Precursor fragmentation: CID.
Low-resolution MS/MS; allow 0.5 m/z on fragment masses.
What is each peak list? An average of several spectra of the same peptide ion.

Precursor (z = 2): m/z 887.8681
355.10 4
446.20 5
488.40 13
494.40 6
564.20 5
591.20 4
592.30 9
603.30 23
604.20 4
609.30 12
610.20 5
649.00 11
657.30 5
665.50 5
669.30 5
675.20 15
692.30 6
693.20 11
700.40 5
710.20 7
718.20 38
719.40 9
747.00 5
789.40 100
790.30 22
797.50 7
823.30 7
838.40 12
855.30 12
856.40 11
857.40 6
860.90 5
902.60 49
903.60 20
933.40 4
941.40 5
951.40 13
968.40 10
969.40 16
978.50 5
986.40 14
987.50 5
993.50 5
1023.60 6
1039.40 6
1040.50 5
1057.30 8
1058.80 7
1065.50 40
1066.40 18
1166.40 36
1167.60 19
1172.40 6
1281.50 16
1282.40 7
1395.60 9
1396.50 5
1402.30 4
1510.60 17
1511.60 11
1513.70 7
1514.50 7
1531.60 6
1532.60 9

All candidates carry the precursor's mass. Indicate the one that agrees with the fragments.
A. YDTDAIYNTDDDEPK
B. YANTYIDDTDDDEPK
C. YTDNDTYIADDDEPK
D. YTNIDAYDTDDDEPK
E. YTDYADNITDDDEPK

C
The number of matched b and y ions is 9 for A, 7 for B, 18 for C, 9 for D and 9 for E.

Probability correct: 0.99
Peak annotations:
- y3-H2O, 355.10
- y4, 488.40
- b4, 494.40
- b5-H2O, 591.20
- b5-NH3, 592.30
- y5, 603.30
- y5 M+1, 604.20
- b5, 609.30
- b5 M+1, 610.20
- b6-H2O, 692.30
- b6-NH3, 693.20
- y6-H2O, 700.40
- b6, 710.20
- y6, 718.20
- y7, 789.40
- y7 M+1, 790.30
- b7-H2O, 855.30
- y8, 902.60
- y8 M+1, 903.60
- b8-H2O, 968.40
- b8-NH3, 969.40
- b8, 986.40
- b8 M+1, 987.50
- b9-H2O, 1039.40
- b9, 1057.30
- y9, 1065.50
- y9 M+1, 1066.40
- y10, 1166.40
- y10 M+1, 1167.60
- b10, 1172.40
- y11, 1281.50
- y11 M+1, 1282.40
- y12, 1395.60
- y12 M+1, 1396.50
- y13, 1510.60
- y13 M+1, 1511.60
- b13-H2O, 1513.70
- b13, 1531.60